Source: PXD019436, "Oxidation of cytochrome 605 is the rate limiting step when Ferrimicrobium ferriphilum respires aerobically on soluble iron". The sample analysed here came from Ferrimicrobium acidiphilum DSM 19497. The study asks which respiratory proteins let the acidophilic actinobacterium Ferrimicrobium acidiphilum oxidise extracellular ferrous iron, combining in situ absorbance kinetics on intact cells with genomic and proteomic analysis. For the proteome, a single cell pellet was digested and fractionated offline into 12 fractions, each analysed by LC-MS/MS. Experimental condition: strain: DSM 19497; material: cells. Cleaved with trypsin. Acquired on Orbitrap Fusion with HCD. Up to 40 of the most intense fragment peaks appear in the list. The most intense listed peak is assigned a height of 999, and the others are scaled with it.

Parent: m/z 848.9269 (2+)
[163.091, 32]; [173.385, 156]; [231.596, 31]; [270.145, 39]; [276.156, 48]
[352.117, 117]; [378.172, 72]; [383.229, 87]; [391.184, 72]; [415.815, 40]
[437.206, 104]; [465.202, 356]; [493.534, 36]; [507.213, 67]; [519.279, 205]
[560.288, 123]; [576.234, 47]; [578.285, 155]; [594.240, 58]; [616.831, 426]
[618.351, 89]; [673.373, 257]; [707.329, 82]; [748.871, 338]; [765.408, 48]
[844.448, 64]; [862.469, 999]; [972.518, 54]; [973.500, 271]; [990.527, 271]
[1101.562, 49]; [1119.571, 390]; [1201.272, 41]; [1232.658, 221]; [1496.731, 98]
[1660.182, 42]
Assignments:
y2 +EK	276.156
y3 +D	391.184
y4 +K	519.279
y5 +V	618.351
y7 +PF	862.469
y8 +Q	990.527
y9 +E	1119.571
y9++	560.288
y10 +L	1232.658
y10++	616.831
y11++ +L	673.373
y12 +C[Trioxidation]	1496.731
y12++	748.871
b3 +SIC[Trioxidation]	352.117
b4 +L	465.202
b5 +L	578.285
b6 +E	707.329
y8-H2O	972.518
y8-NH3	973.500
y9-H2O	1101.562
a4	437.206
IC[Trioxidation]L internal	378.172
C[Trioxidation]LLE internal	507.213
Proposed peptides:
  SIC[Trioxidation]LLEQPFVKDEK	very likely
Elemental formula: C74H121N17O26S | Matched intensity: 87% | Protein match: Elongation factor Ts (tsf, A0A0D8FVW0) | Residues: 230-243 | Protein's organism: Ferrimicrobium acidiphilum | Neutral mass: 1695.839 Da | Order not fixed by the main ion series: S1-I2, P8-F9, E13-K14